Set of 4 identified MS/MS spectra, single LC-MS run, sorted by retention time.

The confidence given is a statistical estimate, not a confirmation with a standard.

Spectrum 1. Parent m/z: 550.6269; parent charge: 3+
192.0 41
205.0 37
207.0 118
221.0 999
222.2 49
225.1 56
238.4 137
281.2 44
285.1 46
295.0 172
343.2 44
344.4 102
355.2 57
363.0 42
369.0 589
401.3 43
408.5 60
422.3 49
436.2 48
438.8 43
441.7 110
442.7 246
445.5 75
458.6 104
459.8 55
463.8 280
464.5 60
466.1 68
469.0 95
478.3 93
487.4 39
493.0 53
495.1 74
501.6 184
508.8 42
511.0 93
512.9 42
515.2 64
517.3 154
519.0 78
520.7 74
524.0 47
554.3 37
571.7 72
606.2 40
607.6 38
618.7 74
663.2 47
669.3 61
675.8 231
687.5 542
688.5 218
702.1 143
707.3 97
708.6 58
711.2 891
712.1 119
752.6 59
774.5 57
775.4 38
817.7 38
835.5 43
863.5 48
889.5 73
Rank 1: TKAYQDQKPGTSGLR [95%]
Share of listed intensity explained: 31% | Order not fixed by the main ion series: Y4-D6, Q7-K8, P9-R15
Fragment assignments:
m/z 344.4: y7²⁺
m/z 515.2: y5-H2O
m/z 517.3: y14³⁺
m/z 675.8: y12²⁺
m/z 687.5: y7
m/z 688.5: y7 iso1
m/z 702.1: y13-H2O²⁺
m/z 707.3: b6
m/z 711.2: y13²⁺

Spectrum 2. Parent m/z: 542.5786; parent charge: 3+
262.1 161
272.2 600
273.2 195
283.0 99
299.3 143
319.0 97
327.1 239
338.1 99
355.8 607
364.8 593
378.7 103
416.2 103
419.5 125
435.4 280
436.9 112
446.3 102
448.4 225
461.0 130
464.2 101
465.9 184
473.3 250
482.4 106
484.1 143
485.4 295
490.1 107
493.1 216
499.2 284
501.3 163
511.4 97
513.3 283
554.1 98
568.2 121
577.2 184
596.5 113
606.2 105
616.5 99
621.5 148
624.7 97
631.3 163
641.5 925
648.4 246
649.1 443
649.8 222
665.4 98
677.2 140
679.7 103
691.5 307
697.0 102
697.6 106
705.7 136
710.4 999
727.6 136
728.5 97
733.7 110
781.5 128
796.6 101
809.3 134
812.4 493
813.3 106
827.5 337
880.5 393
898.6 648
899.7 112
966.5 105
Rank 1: GPGDGAEEGGAPTGGPGSR [99%]
Share of listed intensity explained: 19% | Order not fixed by the main ion series: G1-D4, G5-G10, T13-G14, P16-G17, S18-R19
Fragment assignments:
m/z 262.1: y2
m/z 327.1: b4
m/z 364.8: y8²⁺
m/z 416.2: y4
m/z 473.3: y5
m/z 606.2: b15²⁺
m/z 631.3: y7
m/z 827.5: b10
m/z 898.6: b11
m/z 899.7: b11 iso1

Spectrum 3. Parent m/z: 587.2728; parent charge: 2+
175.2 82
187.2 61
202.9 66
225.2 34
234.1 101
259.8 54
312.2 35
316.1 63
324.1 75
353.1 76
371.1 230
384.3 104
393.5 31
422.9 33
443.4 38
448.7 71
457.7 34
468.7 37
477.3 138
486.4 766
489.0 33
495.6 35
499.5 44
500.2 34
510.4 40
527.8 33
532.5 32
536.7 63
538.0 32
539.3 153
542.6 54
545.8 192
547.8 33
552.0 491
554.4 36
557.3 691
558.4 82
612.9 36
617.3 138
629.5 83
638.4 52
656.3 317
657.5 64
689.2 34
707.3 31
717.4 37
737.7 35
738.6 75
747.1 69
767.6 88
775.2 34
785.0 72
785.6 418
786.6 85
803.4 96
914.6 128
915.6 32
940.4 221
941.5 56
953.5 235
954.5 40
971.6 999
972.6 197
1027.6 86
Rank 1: AMGEEVWHSK [99%]
Share of listed intensity explained: 76% | Order not fixed by the main ion series: S9-K10
Fragment assignments:
m/z 175.2: a2
m/z 234.1: y2
m/z 353.1: y3-H2O
m/z 371.1: b4-H2O or y3
m/z 384.3: y6-H2O²⁺
m/z 457.7: y7²⁺
m/z 477.3: y8-H2O²⁺
m/z 486.4: y8²⁺
m/z 500.2: b5-H2O
m/z 539.3: y4-H2O
m/z 552.0: y9²⁺
m/z 557.3: y4
m/z 558.4: y4 iso1
m/z 617.3: b6
m/z 638.4: y5-H2O
m/z 656.3: y5
m/z 657.5: y5 iso1
m/z 785.6: y6
m/z 786.6: y6 iso1
m/z 803.4: b7
m/z 914.6: y7
m/z 915.6: y7 iso1
m/z 940.4: b8
m/z 941.5: b8 iso1
m/z 953.5: y8-H2O
m/z 971.6: y8
m/z 972.6: y8 iso1

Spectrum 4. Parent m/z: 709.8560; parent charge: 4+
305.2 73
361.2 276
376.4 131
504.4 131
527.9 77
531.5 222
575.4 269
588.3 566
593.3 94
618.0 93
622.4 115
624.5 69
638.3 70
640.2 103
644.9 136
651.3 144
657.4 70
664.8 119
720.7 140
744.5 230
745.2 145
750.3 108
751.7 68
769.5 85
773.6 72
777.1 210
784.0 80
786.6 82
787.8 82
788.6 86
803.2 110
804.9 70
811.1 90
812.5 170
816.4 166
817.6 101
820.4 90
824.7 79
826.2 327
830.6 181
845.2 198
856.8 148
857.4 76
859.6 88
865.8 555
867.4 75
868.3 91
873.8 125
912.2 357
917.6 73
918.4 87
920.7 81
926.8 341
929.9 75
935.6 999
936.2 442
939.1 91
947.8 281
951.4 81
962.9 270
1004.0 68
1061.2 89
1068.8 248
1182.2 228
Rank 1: EIPLDKEMQDAFQNAYLELGGLGER [90%]
Share of listed intensity explained: 28% | Order not fixed by the main ion series: E1-A11, F12-Q13, N14-Y16, G23-R25
Fragment assignments:
m/z 361.2: y3
m/z 531.5: y5
m/z 588.3: y6
m/z 773.6: b13²⁺
m/z 784.0: y14²⁺
m/z 812.5: y8-H2O
m/z 830.6: y8 or b14²⁺
m/z 865.8: y23³⁺ or b15²⁺
m/z 947.8: b16²⁺
m/z 1004.0: b17²⁺
m/z 1068.8: b18²⁺
m/z 1182.2: b21²⁺

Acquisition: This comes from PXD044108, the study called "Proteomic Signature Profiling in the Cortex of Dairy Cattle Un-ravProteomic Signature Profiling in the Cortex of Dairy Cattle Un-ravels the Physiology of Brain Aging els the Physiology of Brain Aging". The sample was obtained from Bos taurus. Sample details: material: brain cortex; health: healthy; treatment: aged (16-24 years). Digestion protease: trypsin. Run on LTQ Orbitrap, fragmented with CID. The fragment scans are low resolution (about ±0.5 m/z).